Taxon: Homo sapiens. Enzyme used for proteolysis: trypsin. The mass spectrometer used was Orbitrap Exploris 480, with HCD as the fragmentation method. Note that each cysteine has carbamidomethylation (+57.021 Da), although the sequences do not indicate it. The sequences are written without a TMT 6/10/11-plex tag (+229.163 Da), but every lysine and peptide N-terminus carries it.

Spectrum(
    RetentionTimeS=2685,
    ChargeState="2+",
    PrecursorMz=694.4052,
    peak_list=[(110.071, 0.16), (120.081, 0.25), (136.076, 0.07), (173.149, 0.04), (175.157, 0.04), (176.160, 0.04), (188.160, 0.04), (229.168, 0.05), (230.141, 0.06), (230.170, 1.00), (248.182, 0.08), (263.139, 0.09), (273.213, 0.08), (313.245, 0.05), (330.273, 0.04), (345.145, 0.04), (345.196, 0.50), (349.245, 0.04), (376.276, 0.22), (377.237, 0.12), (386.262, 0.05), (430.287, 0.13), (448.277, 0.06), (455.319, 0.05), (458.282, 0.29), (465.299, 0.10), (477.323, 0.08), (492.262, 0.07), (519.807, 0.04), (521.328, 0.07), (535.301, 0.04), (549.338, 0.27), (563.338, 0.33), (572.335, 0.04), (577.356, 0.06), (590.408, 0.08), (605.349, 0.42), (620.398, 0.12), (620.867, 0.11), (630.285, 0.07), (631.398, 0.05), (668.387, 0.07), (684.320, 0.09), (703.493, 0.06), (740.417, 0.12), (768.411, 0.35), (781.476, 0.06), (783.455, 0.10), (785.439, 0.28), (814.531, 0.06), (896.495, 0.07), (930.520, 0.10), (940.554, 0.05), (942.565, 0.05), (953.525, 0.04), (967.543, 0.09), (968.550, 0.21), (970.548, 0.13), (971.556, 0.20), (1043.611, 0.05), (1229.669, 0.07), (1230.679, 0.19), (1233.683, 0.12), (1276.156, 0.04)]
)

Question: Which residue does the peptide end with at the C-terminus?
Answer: Phenylalanine, symbol F.

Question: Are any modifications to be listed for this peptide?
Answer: No reportable modification.

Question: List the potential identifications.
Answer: DIFYKPF
Match confidence: very likely
Alternative assignments: none

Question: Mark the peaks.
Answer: 230.17 [whole tag], 345.20 [b(1)], 605.35 [b(3)], 768.41 [b(4)], 563.34 [b(5)^2], 458.28 [b(2)], 120.08 [F immonium], 430.29 [a(2)], 740.42 [a(4)], 620.40 [y(3)], 783.46 [y(4)], 930.52 [y(5)], 263.14 [y(2)], 136.08 [Y immonium], 781.48 [internal IFYK], 577.36 [a(3)], 1043.61 [y(6)]